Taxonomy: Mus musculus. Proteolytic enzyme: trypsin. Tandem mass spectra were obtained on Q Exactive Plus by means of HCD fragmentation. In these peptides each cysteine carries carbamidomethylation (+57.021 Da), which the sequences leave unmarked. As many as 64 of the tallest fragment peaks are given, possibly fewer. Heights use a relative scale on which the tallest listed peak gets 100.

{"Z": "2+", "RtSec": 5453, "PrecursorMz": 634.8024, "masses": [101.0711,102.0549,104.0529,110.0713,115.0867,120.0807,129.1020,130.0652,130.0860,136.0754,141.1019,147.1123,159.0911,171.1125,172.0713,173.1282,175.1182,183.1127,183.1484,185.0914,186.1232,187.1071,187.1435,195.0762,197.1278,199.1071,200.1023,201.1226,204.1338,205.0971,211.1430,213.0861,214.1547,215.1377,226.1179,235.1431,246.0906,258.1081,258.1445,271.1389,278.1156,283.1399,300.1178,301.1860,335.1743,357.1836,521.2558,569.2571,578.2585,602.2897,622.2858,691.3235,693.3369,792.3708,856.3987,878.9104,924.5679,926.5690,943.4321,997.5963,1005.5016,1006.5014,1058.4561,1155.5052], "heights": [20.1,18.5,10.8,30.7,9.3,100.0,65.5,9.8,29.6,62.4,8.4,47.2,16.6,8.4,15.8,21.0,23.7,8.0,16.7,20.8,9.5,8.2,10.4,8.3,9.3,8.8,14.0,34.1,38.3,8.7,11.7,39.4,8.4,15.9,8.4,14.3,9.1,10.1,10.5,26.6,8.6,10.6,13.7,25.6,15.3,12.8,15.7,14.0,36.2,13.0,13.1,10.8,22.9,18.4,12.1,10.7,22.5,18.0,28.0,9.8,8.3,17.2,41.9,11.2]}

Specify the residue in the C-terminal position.
K, that is, lysine.

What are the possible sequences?
LPDSYATWMGK - very strong

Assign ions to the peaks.
y1+: 147.1123
y2+: 204.1338
y3+: 335.1743
y4+: 521.2558
y6+: 693.3369
y7+: 856.3987
y8+: 943.4321
y9+: 1058.4561
y10+: 1155.5052
y10++: 578.2585
b2+: 211.1430
y1-H2O+: 129.1020
y1-NH3+: 130.0860
y2-H2O+: 186.1232
y2-NH3+: 187.1071
y10-H2O++: 569.2571
a2+: 183.1484
internal-PDS: 300.1178
immonium M: 104.0529
immonium Y: 136.0754
immonium W: 159.0911

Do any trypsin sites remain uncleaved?
None were missed.

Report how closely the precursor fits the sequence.
m/z (calc) = 634.8026; error = -0.4 ppm.

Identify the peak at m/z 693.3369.
Ion: y6+. m/z: 693.3369. Corresponds to the last 6 residues (ATWMGK), charge 1+.